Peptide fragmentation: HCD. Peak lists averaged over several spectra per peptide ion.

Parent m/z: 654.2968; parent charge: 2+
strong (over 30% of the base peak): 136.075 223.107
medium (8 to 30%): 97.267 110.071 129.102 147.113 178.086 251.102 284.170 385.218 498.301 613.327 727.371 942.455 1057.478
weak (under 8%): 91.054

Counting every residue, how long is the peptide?
Number of residues: 12.

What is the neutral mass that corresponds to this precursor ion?
Multiplying (m/z − 1.00728) by 2 gives a neutral mass of 1306.579 Da.

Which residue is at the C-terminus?
Lysine, symbol K.

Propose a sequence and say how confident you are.
YSDGSANN[Deamidated]LTHK (95%); alternatively YSDGSAN[Deamidated]NLTHK (5%)
The doubt is over which residue is modified.

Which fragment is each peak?
y1	147.11
y2	284.17
y3	385.22
y4	498.30
y5	613.33
y6	727.37
y9	942.46
y10	1057.48
b2	251.10
y1-18	129.10
a2	223.11
imm(H)	110.07
imm(Y)	136.08